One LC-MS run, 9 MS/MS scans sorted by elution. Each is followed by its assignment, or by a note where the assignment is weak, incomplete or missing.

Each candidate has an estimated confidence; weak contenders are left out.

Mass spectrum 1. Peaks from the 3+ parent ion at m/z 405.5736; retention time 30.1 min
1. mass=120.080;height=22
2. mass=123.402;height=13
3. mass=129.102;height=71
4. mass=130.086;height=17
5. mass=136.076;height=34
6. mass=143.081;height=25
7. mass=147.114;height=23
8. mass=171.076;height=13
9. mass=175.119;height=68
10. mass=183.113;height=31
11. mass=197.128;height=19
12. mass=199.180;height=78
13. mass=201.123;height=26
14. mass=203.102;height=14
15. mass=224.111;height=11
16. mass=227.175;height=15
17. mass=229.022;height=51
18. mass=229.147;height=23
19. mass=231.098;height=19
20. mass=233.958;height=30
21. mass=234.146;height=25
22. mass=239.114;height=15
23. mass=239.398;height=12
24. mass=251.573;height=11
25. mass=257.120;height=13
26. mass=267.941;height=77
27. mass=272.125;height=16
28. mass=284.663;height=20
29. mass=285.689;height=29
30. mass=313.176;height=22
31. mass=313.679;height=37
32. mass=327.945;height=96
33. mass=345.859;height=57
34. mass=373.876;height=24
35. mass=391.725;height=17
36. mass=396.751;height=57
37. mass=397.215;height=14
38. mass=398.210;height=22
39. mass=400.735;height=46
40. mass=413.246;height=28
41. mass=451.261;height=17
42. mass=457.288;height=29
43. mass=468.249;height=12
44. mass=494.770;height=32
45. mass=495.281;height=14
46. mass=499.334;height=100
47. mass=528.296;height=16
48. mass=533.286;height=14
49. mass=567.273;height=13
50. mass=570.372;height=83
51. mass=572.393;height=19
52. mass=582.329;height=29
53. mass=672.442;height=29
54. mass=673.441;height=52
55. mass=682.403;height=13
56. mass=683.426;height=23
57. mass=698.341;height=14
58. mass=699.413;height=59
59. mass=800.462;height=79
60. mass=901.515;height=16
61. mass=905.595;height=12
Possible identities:
- ILSTTEAPVKR (firm)
Molecular formula: C53H95N15O17 | Calculated mass: 1213.7030 Da | Precursor mass error: -3.3 ppm | Explained intensity: 33% | Cleavage: one end was not made by the enzyme | Residues the ladder does not order: P8-K10
Identified fragments:
175.119	y1+ +R
499.334	y4+ +PVK
570.372	y5+ +A
285.689	y5++
699.413	y6+ +E
800.462	y7+ +T
400.735	y7++
901.515	y8+ +T
451.261	y8++
494.770	y9++ +S
227.175	b2+ +IL
391.725	y7-H2O++
199.180	a2+

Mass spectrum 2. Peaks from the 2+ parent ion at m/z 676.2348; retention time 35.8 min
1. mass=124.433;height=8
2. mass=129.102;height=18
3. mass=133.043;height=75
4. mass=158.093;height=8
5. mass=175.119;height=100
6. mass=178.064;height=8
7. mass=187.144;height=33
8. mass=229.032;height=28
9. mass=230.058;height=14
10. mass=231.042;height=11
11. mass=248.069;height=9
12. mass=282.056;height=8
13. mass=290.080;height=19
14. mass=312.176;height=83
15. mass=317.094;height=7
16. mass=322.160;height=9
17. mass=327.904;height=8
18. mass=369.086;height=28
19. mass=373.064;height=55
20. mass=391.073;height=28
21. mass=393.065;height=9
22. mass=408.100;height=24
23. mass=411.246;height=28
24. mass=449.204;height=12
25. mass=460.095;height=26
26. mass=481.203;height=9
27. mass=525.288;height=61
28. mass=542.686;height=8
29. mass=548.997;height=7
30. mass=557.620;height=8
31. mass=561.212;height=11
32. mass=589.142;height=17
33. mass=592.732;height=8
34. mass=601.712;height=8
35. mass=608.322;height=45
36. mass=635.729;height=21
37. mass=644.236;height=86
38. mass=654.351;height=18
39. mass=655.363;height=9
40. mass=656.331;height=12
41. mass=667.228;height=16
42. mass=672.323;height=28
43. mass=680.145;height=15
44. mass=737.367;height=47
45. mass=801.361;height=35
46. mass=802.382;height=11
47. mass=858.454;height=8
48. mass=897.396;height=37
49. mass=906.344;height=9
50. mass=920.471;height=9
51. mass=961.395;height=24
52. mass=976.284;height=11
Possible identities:
- C[+39.9949]SC[+57.0215]C[+57.0215]EM[+15.9949]NVHR (fair)
Identified fragments:
175.119	y1+ +R
312.176	y2+ +H
411.246	y3+ +V
525.288	y4+ +N
672.323	y5+ +M[+15.9949]
801.361	y6+ +E
961.395	y7+ +C[+57.0215]
481.203	y7++
561.212	y8++ +C[+57.0215]
231.042	b2+ +C[+39.9949]S
391.073	b3+ +C[+57.0215]
680.145	b5+ +C[+57.0215]E
158.093	y1-NH3+
608.322	y5-CH4SO+
737.367	y6-CH4SO+
897.396	y7-CH4SO+
449.204	y7-CH4SO++
373.064	b3-H2O+
644.236	precursor-CH4SO++
667.228	precursor-H2O++
230.058	internal-SC[+57.0215]-H2O
248.069	internal-SC[+57.0215]
290.080	internal-C[+57.0215]E
408.100	internal-SC[+57.0215]C[+57.0215]
133.043	immonium C(cam)

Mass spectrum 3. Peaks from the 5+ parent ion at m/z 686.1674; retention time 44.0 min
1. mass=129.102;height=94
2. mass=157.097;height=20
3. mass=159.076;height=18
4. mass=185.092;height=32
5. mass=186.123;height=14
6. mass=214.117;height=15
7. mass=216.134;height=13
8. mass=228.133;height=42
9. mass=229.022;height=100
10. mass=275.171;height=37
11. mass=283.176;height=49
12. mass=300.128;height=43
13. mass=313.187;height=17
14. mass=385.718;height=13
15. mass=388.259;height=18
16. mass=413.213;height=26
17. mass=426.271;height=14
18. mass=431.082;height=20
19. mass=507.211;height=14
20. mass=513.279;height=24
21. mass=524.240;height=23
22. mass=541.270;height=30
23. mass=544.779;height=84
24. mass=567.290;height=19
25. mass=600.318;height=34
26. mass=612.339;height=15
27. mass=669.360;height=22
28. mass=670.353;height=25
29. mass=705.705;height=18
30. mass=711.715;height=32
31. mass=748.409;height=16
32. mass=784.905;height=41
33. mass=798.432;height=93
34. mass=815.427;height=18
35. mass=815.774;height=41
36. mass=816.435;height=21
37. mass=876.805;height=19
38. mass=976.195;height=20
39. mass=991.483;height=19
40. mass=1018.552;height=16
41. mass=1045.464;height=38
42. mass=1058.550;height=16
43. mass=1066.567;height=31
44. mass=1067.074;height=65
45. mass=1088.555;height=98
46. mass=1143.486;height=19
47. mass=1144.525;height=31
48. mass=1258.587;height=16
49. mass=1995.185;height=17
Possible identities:
- GESVKPSLPSPSKPPIQQPTPGKPPAQQPGHEK as its M+1 isotope (good)
Molecular formula: C152H245N43O47 | Calculated mass: 3424.8103 Da | Explained intensity: 48% | Residues the ladder does not order: G1-V4, K5-L8, P9-S10, P11-K13, P14-Q18, P19-K23, P25-Q28, P29-G30, H31-K33
Identified fragments:
413.213	y3+ +HEK
567.290	y5+ +PG
991.483	y9+
1088.555	y10+ +P
544.779	y10++
784.905	y15++
1066.567	y20++
815.427	y23+++ +PSK
876.805	y25+++ +PS
1018.552	y29+++
798.432	b8+
129.102	y1-H2O+
600.318	y11-NH3++
159.076	a2+
283.176	internal-PGK
313.187	internal-KPS
426.271	internal-KPSL
1067.074	y20++ isotope

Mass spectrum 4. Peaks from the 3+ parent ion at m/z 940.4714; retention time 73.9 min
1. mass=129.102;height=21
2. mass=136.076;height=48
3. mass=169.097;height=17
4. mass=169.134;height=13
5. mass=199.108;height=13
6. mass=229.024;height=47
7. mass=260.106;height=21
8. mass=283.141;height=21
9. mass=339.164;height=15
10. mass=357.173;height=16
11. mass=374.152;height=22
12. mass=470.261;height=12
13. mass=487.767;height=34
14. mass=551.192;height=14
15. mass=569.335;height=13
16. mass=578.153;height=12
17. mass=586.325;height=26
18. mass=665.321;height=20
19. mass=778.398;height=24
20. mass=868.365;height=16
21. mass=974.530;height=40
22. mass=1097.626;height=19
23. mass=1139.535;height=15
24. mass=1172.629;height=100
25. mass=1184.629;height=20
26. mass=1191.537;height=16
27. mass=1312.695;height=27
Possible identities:
- GKWPSSQQYEPSGTLPTPVLTSSAGSR as its M+1 isotope (tentative)
Identified fragments:
665.321	y7+
778.398	y8+ +L
974.530	y10+ +PV
487.767	y10++
1172.629	y12+ +PT
1191.537	b10+
169.097	b2-NH3+
199.108	internal-PT
136.076	immonium Y

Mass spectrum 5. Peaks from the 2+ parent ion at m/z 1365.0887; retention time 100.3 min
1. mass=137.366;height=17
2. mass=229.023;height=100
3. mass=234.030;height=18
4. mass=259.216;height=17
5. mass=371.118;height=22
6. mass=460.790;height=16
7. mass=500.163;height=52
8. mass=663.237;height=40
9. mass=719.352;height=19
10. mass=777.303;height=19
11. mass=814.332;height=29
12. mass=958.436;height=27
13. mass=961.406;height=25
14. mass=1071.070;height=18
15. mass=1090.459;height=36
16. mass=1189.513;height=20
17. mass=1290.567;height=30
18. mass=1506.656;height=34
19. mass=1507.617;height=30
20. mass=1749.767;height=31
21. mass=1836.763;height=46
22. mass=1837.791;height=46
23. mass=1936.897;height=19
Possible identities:
- QSDGEYLVSGWSETVEFC[+57.0215]TGDYAK as its M+1 isotope (fair)
- Q[+0.9840]SDGEYLVSGWSETVEFC[+57.0215]TGDYAK (speculative)
The 1 Da shift has two readings: isotope or deamidation.
Identified fragments, taking the likeliest candidate:
814.332	y7+
961.406	y8+ +F
1090.459	y9+ +E
1189.513	y10+ +V
1290.567	y11+ +T
1506.656	y13+ +SE
1749.767	y15+ +GW
1836.763	y16+ +S
371.118	b4-NH3+
500.163	b5-NH3+
663.237	b6-NH3+

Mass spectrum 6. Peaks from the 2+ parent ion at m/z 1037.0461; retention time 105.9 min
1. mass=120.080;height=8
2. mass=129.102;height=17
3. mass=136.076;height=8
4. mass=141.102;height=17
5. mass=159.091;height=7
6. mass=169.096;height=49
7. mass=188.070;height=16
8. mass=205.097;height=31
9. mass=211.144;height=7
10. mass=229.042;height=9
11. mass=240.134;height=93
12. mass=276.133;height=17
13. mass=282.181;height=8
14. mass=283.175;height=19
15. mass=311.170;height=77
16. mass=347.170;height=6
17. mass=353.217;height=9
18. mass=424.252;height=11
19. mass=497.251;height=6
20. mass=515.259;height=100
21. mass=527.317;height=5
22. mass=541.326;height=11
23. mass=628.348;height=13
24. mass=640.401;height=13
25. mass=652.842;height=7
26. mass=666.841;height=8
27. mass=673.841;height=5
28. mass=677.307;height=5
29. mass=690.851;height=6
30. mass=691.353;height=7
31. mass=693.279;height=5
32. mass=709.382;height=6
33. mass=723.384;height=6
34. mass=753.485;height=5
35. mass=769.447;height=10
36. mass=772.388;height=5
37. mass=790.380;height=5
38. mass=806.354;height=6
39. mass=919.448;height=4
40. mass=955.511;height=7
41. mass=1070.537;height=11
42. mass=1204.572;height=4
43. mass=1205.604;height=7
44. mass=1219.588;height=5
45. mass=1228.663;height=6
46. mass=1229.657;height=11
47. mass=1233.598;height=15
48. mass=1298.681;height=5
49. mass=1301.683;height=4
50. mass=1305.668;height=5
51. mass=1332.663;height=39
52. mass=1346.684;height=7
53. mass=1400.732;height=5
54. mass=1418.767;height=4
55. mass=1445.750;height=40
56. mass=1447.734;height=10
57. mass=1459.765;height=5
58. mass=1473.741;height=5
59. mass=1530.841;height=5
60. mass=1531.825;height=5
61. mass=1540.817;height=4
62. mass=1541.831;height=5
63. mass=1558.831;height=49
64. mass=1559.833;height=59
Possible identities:
- LKEGLVEGEDYVLLPAAAW (firm)
Molecular formula: C97H149N21O29 | Calculated mass: 2072.0830 Da | Precursor mass error: -2.6 ppm | Explained intensity: 75% | Cleavage: one end was not made by the enzyme | Residues the ladder does not order: L1-L5, G8-E9, P15-A16
Identified fragments:
205.097	y1+ +W
276.133	y2+ +A
347.170	y3+ +A
515.259	y5+ +PA
628.348	y6+ +L
541.326	b5+
640.401	b6+ +V
769.447	b7+ +E
955.511	b9+ +GE
1070.537	b10+ +D
1233.598	b11+ +Y
1332.663	b12+ +V
666.841	b12++
1445.750	b13+ +L
723.384	b13++
1558.831	b14+ +L
353.217	b3-H2O+
1540.817	b14-H2O+
1205.604	a11+
1530.841	a14+
141.102	internal-PA-CO
169.096	internal-PA
211.144	internal-LP
240.134	internal-PAA
282.181	internal-LPA
311.170	internal-PAAA
136.076	immonium Y
159.091	immonium W
1541.831	b14-H2O+ isotope
1559.833	b14+ isotope

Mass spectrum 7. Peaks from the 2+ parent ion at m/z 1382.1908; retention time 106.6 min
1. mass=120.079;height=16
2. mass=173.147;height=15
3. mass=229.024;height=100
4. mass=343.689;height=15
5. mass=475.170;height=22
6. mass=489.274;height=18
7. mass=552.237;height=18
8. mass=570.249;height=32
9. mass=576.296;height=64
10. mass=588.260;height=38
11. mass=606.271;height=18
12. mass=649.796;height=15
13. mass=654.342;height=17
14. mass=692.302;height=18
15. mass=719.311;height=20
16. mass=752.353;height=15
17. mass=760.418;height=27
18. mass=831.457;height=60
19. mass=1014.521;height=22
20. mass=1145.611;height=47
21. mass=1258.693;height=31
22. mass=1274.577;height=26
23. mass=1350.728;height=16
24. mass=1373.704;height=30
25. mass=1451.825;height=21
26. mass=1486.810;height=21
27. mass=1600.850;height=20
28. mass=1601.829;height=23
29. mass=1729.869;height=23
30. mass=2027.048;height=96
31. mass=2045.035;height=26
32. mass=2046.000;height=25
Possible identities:
- SSSSGSLMPSLENLDLSQVAAISNDLK (good)
Molecular formula: C115H195N31O45S | Calculated mass: 2762.3644 Da | Precursor mass error: +1.0 ppm | Explained intensity: 58% | Cleavage: one end was not made by the enzyme | Residues the ladder does not order: S1-L7, P9-L11, S17-V19, A21-I22, N24-K27
Identified fragments:
489.274	y4+
576.296	y5+ +S
760.418	y7+ +AI
831.457	y8+ +A
1145.611	y11+ +SQV
1258.693	y12+ +L
1373.704	y13+ +D
1486.810	y14+ +L
1600.850	y15+ +N
1729.869	y16+ +E
2027.048	y19+ +PSL
606.271	b7+
475.170	b6-H2O+
588.260	b7-H2O+
719.311	b8-H2O+
654.342	internal-PSLENL

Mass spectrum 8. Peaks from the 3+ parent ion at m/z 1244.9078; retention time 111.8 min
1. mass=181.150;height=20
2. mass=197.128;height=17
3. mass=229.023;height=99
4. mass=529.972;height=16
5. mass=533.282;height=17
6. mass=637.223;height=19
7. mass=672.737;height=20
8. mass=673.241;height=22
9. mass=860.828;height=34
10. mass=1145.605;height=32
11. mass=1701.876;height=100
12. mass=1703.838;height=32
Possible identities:
- C[+57.0215]PDGGDNADSSNTALNMPVIPMNTIAEAVIEMINR as its M+2 isotope (tentative)
- C[+57.0215]PDGGDNADSSNTALN[+0.9840]MPVIPMNTIAEAVIEMINR as its M+1 isotope (speculative)
- C[+57.0215]PDGGDN[+0.9840]ADSSNTALNMPVIPMNTIAEAVIEMINR as its M+1 isotope (speculative)
- C[+57.0215]PDGGDNADSSN[+0.9840]TALNMPVIPMNTIAEAVIEMINR as its M+1 isotope (speculative)
The 1 Da shift has two readings: isotope or deamidation.
Identified fragments, taking the likeliest candidate:
533.282	y4+
1145.605	y10+
1701.876	y15+

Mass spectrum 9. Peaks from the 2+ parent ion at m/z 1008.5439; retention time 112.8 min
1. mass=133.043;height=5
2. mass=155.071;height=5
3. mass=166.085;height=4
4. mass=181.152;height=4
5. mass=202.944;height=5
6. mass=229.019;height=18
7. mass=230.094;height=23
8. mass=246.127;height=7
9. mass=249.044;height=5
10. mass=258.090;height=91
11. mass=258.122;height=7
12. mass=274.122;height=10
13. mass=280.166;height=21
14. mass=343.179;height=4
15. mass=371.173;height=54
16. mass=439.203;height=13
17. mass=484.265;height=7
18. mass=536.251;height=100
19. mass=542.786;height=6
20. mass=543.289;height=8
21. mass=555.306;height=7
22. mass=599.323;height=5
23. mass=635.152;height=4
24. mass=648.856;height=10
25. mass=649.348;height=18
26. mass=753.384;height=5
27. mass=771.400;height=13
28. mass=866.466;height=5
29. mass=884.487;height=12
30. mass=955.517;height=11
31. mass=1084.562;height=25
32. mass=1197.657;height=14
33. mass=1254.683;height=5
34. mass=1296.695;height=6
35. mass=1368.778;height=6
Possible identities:
- LGSGSVQAALAELVALPC[+57.0215]LF (firm)
Molecular formula: C91H150N22O27S | Calculated mass: 2015.0761 Da | Precursor mass error: -1.4 ppm | Explained intensity: 77% | Cleavage: one end was not made by the enzyme | Residues the ladder does not order: L1-A9, C18-L19
Identified fragments:
166.085	y1+ +F
439.203	y3+ +C[+57.0215]L
536.251	y4+ +P
649.348	y5+ +L
771.400	b9+
884.487	b10+ +L
955.517	b11+ +A
1084.562	b12+ +E
1197.657	b13+ +L
1296.695	b14+ +V
753.384	b9-H2O+
866.466	b10-H2O+
230.094	internal-PC[+57.0215]-CO
246.127	internal-C[+57.0215]L-CO
258.090	internal-PC[+57.0215]
274.122	internal-C[+57.0215]L
371.173	internal-LPC[+57.0215]
133.043	immonium C(cam)

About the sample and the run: The analysed material came from Homo sapiens. Recorded for this sample: material: frontal cortex; clinical group: Alzheimer's disease. Digestion protease: trypsin. Acquisition: HCD on Orbitrap Eclipse.